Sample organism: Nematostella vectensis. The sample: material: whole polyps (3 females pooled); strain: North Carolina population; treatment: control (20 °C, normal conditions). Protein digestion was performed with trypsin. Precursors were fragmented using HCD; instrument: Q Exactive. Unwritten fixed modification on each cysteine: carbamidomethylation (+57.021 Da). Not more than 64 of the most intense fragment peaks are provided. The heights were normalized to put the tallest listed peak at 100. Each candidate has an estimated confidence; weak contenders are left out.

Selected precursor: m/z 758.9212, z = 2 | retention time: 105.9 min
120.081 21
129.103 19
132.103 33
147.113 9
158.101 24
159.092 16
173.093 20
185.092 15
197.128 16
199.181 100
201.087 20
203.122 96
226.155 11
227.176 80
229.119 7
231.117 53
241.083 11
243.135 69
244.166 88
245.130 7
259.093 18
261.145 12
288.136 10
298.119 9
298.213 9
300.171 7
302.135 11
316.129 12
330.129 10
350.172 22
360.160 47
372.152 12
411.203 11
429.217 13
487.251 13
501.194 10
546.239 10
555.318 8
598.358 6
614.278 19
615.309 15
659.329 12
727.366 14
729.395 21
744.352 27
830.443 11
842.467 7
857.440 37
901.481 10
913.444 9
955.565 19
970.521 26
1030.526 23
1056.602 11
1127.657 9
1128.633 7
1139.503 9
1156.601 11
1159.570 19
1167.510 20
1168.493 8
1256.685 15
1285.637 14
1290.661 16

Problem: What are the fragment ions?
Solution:
y1 132.103
y2 261.145
y12 1290.661
b2 227.176
b3 298.213
b6 598.358
b9 955.565
b10 1056.602
b11 1127.657
b12 1256.685
y2-H2O 243.135
b11-H2O^2 555.318
a2 199.181
TAE internal 302.135
AEE internal 330.129
Imm-F 120.081

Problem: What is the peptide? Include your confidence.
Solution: ILAGDKPFITAEEL [very strong, 99%]

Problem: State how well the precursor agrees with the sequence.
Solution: The mass error is +6.2 ppm, as the calculated m/z is 758.9165.

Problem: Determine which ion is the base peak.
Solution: What appears at m/z 199.181 is a2, namely the first 2 residues (IL), charge 1+, minus CO.

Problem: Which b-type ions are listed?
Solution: b2, b3, b6, b9, b10, b11 and b12.